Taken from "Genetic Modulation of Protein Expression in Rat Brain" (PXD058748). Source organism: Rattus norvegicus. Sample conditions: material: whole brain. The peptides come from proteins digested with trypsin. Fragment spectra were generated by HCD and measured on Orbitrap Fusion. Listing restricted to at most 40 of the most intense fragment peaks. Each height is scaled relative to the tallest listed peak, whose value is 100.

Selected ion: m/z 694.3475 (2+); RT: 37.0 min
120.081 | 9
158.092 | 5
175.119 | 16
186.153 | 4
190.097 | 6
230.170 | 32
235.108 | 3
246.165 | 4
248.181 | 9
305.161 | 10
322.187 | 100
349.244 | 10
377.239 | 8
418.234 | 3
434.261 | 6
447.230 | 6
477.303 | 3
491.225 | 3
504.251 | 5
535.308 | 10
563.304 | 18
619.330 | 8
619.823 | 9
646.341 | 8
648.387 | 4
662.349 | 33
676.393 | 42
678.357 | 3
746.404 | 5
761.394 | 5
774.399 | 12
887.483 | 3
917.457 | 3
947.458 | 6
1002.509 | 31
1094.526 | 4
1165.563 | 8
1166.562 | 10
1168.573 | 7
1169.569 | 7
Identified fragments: y2 at 322.187, prec-CH4SO++ at 662.349, tag ion at 230.170, b7-CH4SO at 1002.509, b3 at 563.304, y1 at 175.119, b5-CH4SO at 774.399, a3 at 535.308, y2-NH3 at 305.161, a1 at 349.244, F immonium at 120.081, b1 at 377.239, b4-CH4SO at 646.341, b2 at 434.261, y8-CH4SO at 947.458, y1-NH3 at 158.092, y6-CH4SO at 761.394, b6-CH4SO at 887.483, y5 at 678.357
Proposed sequence: (tmt)-FGEM(ox)QLDFR (confidence 0.99)
PTMs: a TMT 6/10/11-plex tag on the N-terminus and oxidation on M4
Elemental formula: C59[13C]4H95N14[15N]O18S
Calculated monoisotopic mass: 1386.6805 Da
Error: -0.0 ppm
Matched intensity: 68%
Cleavages seen: 6 of 8
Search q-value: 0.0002
Protein match: dolichyl-diphosphooligosaccharide--protein glycotransferase (Stt3b, A0ABK0L9F4)
Taxon: Rattus norvegicus
Measured neutral mass: 1386.680 Da